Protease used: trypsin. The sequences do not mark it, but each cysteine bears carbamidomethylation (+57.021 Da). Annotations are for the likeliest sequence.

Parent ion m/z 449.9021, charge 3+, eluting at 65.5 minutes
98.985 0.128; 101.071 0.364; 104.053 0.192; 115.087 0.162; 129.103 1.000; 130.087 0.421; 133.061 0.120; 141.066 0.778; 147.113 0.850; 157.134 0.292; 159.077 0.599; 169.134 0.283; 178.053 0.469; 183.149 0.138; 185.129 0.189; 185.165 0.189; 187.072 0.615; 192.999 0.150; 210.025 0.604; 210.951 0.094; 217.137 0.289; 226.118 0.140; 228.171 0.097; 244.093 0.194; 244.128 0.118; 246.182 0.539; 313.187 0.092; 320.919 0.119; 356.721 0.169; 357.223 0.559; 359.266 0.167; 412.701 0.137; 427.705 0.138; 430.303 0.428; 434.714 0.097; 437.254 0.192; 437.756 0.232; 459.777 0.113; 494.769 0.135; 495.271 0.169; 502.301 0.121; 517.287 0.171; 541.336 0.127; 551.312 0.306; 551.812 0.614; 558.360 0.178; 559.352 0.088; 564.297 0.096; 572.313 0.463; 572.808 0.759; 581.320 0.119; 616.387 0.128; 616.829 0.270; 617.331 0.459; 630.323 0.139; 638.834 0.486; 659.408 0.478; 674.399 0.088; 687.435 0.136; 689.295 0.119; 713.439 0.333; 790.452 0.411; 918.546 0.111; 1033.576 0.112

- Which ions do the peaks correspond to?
  y1 147.113
y2 246.182
y3 359.266
y4 430.303
y5 558.360
y6 659.408
y7 790.452
y8 918.546
y8²⁺ 459.777
y9 1033.576
y9²⁺ 517.287
y10²⁺ 581.320
y11²⁺ 638.834
b2 187.072
b6 689.295
y1-H2O 129.103
y1-NH3 130.087
y2-H2O 228.171
y5-NH3 541.336
y10-H2O²⁺ 572.313
y10-NH3²⁺ 572.808
y11-NH3²⁺ 630.323
a2 159.077
int AL-CO 157.134
int AL 185.129
int DQ 244.093
int DK 244.128
int QAL 313.187
imm. Q 101.071
imm. M 104.053

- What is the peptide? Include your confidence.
  ADQDKMTQALVK
How sure: almost certain